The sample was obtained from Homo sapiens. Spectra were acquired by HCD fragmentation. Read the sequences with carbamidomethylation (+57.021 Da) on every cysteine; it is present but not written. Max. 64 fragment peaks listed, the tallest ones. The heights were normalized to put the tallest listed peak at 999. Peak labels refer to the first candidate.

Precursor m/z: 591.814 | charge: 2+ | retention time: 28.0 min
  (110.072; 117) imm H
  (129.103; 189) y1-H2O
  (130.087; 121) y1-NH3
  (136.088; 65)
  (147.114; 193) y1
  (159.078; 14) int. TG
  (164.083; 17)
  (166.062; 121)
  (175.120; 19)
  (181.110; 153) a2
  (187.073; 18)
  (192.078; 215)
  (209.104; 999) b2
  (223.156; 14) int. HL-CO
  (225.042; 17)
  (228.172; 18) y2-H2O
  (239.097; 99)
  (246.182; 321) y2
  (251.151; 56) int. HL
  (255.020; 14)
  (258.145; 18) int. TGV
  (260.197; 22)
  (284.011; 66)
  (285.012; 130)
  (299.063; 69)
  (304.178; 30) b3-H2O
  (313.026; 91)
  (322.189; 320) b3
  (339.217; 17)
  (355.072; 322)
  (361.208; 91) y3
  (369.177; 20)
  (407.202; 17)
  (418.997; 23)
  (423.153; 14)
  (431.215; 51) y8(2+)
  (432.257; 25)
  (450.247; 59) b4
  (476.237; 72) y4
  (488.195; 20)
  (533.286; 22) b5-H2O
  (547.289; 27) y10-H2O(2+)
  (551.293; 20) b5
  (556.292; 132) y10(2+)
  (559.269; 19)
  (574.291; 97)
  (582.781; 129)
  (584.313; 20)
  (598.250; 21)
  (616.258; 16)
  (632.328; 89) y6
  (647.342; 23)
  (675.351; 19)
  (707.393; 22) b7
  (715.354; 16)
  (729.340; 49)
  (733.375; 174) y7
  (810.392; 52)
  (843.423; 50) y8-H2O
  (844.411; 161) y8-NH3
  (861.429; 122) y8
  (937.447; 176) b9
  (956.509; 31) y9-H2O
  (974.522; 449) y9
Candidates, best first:
1) AHLQTGVDDVK | 99%
Calculated monoisotopic mass: 1181.6041 Da
Cleavages seen: 9 of 10
Species: Homo sapiens
Residues whose order the peaks leave open: G6-V7